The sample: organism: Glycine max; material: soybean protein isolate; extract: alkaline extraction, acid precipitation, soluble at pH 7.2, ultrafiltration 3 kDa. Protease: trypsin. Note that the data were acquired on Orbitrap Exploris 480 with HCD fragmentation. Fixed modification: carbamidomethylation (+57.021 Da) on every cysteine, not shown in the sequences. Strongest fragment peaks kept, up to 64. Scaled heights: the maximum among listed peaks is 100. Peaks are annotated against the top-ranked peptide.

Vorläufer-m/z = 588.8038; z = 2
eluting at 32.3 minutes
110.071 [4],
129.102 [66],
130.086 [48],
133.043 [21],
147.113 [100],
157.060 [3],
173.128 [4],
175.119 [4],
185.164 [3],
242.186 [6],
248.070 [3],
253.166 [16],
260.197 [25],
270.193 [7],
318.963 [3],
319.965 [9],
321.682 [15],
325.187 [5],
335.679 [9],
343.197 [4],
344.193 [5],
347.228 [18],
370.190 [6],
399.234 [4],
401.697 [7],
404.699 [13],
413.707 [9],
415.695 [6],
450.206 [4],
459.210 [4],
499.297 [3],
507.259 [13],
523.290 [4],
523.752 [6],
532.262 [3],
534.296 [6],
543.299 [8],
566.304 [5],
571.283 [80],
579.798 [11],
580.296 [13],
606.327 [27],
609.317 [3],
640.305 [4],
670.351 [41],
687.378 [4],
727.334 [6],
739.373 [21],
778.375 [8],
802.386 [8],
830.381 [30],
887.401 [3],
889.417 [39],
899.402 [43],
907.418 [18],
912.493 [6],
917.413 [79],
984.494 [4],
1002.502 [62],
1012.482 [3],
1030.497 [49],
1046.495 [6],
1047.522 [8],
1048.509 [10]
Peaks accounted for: 147.113: y1+ +K, 260.197: y2+ +L, 347.228: y3+ +S, 507.259: y4+ +C, 606.327: y5+ +V, 778.375: y7+ +GD, 907.418: y8+ +E, 532.262: y9++ +R, 270.193: b2+ +LR, 399.234: b3+ +E, 571.283: b5+ +GD, 670.351: b6+ +V, 335.679: b6++, 830.381: b7+ +C, 415.695: b7++, 917.413: b8+ +S, 459.210: b8++, 1030.497: b9+ +L, 129.102: y1-H2O+, 130.086: y1-NH3+, 242.186: y2-H2O+, 1046.495: y9-NH3+, 523.752: y9-NH3++, 253.166: b2-NH3+, 899.402: b8-H2O+, 450.206: b8-H2O++, 1012.482: b9-H2O+, 802.386: a7+, 889.417: a8+, 1002.502: a9+, 579.798: precursor-H2O++, 580.296: precursor-NH3++, 248.070: internal-CS, 133.043: C(cam) immonium
Top candidate: LREGDVCSLK
Estimated confidence: confident
Next best: -
Precursor error: -3.2 ppm; Share of listed intensity explained: 82%; Backbone bonds with an ion: 8 of 9; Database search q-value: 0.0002; Neutral mass: 1175.593 Da